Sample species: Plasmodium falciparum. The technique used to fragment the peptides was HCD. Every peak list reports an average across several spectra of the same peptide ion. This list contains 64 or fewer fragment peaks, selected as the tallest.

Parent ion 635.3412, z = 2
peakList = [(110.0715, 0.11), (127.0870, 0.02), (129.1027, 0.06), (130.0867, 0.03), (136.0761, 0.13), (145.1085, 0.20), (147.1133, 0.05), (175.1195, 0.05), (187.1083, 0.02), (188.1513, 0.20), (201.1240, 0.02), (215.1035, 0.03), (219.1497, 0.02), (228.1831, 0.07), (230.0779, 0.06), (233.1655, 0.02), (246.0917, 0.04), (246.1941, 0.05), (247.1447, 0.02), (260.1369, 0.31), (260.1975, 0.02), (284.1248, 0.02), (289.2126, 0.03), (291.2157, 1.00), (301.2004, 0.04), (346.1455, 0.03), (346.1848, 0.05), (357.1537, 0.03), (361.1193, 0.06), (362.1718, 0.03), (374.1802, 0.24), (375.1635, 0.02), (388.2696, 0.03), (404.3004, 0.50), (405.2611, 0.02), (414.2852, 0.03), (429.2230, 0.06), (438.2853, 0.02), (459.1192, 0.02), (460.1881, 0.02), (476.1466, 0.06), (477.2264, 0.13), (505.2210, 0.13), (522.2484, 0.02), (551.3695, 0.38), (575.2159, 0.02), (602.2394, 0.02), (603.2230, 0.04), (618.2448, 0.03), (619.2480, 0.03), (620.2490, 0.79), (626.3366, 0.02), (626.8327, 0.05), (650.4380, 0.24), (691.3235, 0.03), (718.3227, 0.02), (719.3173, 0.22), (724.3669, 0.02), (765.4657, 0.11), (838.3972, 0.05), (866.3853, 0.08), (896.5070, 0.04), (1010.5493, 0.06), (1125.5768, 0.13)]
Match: [iTRAQ4plex]-DNMDVFLK[iTRAQ4plex] 0.99
Mods: an iTRAQ 4-plex tag on the N-terminus and an iTRAQ 4-plex tag on K8
Molecular formula: C51[13C]6H92N12[15N]2O16S
Source protein: Falcilysin (FLN, Q76NL8)
Residues: 686-693
Species: Plasmodium falciparum
Residues the ladder does not order: none
Peak labels: [(145.11, "whole tag"), (187.11, "int DV-CO"), (215.10, "int DV"), (219.15, "int VF-CO"), (246.09, "int NM"), (247.14, "int VF"), (260.14, "b1"), (291.22, "y1"), (346.15, "int MDV"), (346.18, "a2"), (357.15, "b2-NH3"), (361.12, "int NMD"), (362.17, "int DVF"), (374.18, "b2"), (404.30, "y2"), (460.19, "int NMDV"), (477.23, "a3"), (505.22, "b3"), (551.37, "y3"), (602.24, "b4-H2O"), (603.22, "b4-NH3"), (620.25, "b4"), (626.34, "precursor-H2O++"), (626.83, "precursor-NH3++"), (650.44, "y4"), (691.32, "a5"), (719.32, "b5"), (765.47, "y5"), (838.40, "a6"), (866.39, "b6"), (896.51, "y6"), (1010.55, "y7")]